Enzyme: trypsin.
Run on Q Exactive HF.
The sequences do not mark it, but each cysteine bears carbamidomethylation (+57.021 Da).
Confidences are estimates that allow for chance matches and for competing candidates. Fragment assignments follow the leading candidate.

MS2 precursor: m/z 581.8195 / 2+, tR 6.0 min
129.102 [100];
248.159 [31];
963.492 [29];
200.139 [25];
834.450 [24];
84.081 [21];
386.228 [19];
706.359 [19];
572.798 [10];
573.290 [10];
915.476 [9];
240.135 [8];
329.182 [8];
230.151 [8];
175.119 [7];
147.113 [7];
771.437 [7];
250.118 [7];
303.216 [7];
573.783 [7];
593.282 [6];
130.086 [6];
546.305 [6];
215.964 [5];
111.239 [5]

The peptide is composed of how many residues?
A total of 10 residues.

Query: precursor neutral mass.
1161.624 Da, the result of (m/z minus 1.00728) times 2.

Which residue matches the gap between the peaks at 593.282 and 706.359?
Observed difference: 113.077. Matching residue: leucine or isoleucine (L/I). Residue mass: 113.084.

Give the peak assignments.
- 147.113: y1 +K
- 248.159: y2 +T
- 593.282: y5 +ESE
- 706.359: y6 +L
- 834.450: y7 +K
- 963.492: y8 +E
- 546.305: y9^2 +K
- 200.139: b2 +AK
- 329.182: b3 +E
- 915.476: b8
- 129.102: y1-H2O
- 130.086: y1-NH3
- 230.151: y2-H2O
- 84.081: imm K-NH3

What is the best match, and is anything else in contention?
- AKEKLESETK (confidence 99%)

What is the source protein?
Trichohyalin (100123358, A0A7M7IVG6), residues 1562 to 1571.

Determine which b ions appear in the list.
b2, b3 and b8.

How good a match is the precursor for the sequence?
The computed m/z is 581.8193; the error is therefore +0.3 ppm.

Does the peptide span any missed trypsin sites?
The number of missed sites is 2: after K2 and K4.